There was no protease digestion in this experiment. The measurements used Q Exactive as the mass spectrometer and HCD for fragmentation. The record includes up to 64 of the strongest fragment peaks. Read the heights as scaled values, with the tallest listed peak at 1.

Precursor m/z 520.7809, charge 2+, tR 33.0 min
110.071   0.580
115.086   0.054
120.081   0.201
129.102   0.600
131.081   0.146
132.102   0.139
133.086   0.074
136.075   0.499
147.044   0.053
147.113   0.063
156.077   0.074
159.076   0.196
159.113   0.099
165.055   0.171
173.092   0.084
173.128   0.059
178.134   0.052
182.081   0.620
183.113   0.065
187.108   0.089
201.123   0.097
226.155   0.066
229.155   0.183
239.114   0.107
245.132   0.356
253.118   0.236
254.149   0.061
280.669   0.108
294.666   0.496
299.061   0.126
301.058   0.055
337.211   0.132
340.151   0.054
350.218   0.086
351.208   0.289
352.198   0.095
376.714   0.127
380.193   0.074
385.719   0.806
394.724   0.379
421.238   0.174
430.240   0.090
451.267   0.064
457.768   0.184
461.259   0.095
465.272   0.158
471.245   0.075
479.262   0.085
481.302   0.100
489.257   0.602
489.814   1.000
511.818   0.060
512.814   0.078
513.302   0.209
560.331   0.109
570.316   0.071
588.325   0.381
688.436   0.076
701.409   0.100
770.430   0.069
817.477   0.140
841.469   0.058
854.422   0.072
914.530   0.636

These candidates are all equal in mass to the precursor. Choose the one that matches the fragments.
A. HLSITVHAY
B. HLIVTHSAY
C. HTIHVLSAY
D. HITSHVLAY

C.

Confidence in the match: very strong, 99%
Peak labels: 110.071 (immonium H); 131.081 (SA-CO internal); 136.075 (immonium Y); 159.076 (SA internal); 173.128 (LS-CO internal); 182.081 (y1+); 183.113 (LS-H2O internal); 201.123 (LS internal); 239.114 (b2+); 245.132 (b4++); 253.118 (y2+); 294.666 (b5++); 340.151 (y3+); 350.218 (IHV internal); 351.208 (b6++); 352.198 (b3+); 385.719 (b7-H2O++); 394.724 (b7++); 421.238 (b8-H2O++); 430.240 (b8++); 451.267 (TIHV internal); 461.259 (a4+); 471.245 (b4-H2O+); 489.257 (b4+); 560.331 (a5+); 570.316 (b5-H2O+); 588.325 (b5+); 701.409 (b6+); 770.430 (b7-H2O+); 841.469 (b8-H2O+)